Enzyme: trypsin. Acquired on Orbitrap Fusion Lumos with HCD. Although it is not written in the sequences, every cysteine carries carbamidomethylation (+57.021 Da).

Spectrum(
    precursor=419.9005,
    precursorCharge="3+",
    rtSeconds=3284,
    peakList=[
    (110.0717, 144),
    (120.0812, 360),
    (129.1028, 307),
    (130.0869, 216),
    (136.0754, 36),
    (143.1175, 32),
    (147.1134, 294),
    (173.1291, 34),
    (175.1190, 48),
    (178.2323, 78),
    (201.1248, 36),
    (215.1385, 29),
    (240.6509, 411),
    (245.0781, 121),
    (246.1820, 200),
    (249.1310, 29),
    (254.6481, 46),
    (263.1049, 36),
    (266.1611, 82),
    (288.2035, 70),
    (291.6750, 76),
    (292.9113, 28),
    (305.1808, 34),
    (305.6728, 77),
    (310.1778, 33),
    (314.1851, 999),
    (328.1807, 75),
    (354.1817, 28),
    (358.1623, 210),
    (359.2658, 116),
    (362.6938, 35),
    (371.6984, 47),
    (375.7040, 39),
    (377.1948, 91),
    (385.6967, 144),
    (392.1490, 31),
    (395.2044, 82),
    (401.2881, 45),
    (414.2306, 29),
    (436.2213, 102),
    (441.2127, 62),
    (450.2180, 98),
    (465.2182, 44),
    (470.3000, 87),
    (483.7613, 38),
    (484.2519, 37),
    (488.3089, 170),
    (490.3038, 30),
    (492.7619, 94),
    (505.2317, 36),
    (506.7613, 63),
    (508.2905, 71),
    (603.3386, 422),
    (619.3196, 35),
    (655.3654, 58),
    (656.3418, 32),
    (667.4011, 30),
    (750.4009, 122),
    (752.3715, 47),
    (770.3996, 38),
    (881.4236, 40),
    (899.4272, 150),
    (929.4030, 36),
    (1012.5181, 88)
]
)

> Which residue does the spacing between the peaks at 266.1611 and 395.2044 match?
The spacing of 129.0433 matches glutamate (E), whose residue mass is 129.0426.

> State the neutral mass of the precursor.
1256.680 Da, calculated as (m/z − 1.00728) × 3.

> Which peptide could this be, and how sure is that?
HKELFDELVK
Posterior probability: 0.99
Also possible: none

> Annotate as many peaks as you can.
y1+ +K = 147.1134 | y2+ +V = 246.1820 | y3+ +L = 359.2658 | y4+ +E = 488.3089 | y5+ +D = 603.3386 | y6+ +F = 750.4009 | y6++ = 375.7040 | b2+ +HK = 266.1611 | b3+ +E = 395.2044 | b4+ +L = 508.2905 | b4++ = 254.6481 | b5+ +F = 655.3654 | b5++ = 328.1807 | b6++ +D = 385.6967 | b7+ +E = 899.4272 | b7++ = 450.2180 | b8+ +L = 1012.5181 | b8++ = 506.7613 | y1-H2O+ = 129.1028 | y1-NH3+ = 130.0869 | y4-H2O+ = 470.3000 | b2-NH3+ = 249.1310 | b3-H2O+ = 377.1948 | b6-H2O+ = 752.3715 | b7-H2O+ = 881.4236 | b7-H2O++ = 441.2127 | precursor-NH3+++ = 414.2306 | int DE = 245.0781 | int FD = 263.1049 | int DEL = 358.1623 | int FDE = 392.1490 | int ELFD = 505.2317 | immonium H = 110.0717 | immonium F = 120.0812

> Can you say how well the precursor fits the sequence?
The calculated m/z comes out at 419.8994, for an error of +2.5 ppm.

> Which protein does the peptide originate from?
Adenosine kinase (Adk, P55264), residues 61 to 70.

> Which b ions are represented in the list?
b2, b3, b4, b5, b6, b7 and b8.